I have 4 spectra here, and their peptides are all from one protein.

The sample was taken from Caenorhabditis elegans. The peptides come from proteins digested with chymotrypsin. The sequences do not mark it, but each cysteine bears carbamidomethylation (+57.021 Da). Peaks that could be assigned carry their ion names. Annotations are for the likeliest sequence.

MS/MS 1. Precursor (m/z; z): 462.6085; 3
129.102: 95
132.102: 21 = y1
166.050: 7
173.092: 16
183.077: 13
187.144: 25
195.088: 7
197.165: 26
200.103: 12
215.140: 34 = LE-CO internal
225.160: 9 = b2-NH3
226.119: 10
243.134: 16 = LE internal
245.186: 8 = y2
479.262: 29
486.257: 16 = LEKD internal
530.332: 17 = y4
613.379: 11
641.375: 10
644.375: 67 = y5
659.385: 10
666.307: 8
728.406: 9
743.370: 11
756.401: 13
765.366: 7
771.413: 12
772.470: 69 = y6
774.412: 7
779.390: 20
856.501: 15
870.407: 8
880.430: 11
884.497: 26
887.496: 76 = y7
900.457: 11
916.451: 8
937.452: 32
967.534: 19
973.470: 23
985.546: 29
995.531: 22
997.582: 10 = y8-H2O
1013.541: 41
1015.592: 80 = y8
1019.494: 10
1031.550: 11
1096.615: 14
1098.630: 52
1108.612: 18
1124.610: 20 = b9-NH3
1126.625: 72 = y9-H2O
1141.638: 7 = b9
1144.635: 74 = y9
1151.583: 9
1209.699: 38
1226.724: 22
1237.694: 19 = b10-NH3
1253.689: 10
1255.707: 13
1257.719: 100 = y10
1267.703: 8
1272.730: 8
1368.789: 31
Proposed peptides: {"KLEKDKNRELL": "almost certain, 99%"}

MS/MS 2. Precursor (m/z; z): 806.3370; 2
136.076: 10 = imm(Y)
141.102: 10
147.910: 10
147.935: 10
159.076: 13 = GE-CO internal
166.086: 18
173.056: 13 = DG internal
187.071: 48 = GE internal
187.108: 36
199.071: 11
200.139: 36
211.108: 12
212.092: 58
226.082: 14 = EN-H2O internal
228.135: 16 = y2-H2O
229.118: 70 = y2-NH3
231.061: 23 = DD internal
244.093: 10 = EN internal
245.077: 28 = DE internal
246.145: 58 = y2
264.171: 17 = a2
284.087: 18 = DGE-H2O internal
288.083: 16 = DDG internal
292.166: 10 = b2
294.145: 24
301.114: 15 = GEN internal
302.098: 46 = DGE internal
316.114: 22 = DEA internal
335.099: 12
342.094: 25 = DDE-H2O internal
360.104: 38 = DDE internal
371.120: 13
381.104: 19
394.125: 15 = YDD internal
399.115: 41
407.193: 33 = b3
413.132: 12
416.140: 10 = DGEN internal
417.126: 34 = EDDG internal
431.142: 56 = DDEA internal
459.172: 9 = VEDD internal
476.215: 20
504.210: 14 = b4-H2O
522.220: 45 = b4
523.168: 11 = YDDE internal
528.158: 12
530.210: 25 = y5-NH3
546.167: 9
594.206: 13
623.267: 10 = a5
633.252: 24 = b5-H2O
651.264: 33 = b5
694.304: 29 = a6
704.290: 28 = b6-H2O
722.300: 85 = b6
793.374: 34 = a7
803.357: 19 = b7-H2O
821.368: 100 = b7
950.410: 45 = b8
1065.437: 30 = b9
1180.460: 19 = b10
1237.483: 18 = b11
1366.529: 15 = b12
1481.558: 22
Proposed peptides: {"KYDDEAVEDDGENL": "almost certain, 99%"}

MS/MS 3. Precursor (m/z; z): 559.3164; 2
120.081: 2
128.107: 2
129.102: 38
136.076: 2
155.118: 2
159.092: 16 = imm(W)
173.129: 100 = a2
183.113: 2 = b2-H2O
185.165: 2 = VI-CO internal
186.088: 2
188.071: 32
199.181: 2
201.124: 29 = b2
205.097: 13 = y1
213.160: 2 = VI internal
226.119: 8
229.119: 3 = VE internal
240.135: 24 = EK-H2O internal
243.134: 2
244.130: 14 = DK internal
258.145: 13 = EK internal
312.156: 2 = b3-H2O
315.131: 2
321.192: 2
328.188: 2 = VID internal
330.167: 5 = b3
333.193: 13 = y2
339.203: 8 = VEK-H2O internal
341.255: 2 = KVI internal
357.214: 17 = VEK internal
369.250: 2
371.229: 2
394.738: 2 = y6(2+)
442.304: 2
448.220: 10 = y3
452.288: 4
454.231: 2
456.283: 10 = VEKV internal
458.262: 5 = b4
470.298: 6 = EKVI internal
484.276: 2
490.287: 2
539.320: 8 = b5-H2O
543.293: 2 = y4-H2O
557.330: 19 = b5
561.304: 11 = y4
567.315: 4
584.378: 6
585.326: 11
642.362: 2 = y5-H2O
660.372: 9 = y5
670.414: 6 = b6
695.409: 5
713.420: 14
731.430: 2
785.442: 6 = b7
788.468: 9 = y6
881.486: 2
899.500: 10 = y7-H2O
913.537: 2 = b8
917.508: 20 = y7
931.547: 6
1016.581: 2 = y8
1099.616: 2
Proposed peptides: {"TVEKVIDKW": "almost certain, 99%"}

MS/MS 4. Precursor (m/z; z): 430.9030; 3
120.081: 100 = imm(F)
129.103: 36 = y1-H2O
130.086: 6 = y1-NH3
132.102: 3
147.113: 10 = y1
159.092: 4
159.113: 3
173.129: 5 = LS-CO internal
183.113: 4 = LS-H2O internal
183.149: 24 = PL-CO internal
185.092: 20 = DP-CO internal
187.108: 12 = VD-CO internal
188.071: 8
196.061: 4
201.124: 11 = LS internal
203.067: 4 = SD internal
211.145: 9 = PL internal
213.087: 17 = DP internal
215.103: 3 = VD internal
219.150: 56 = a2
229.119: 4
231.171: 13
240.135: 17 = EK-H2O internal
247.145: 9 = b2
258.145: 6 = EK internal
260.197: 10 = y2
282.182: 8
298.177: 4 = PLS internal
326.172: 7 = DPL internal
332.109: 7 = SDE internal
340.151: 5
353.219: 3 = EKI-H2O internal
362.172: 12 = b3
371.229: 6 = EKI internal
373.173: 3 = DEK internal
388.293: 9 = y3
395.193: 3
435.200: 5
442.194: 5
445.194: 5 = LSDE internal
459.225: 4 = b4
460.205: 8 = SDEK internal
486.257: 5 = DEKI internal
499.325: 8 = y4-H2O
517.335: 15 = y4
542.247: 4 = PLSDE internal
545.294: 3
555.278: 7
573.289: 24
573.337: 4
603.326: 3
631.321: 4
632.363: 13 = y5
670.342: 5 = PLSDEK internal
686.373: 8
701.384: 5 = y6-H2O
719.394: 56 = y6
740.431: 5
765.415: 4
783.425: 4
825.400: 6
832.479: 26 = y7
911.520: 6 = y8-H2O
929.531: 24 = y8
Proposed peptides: {"FVDPLSDEKIK": "almost certain, 99%"}

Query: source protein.
NUC153 domain-containing protein (CELE_K07F5.14, Q21298).

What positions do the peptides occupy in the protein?
KLEKDKNRELL (155-165), KYDDEAVEDDGENL (300-313), FVDPLSDEKIK (346-356), TVEKVIDKW (367-375).

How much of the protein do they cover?
45 of 422 residues (11%).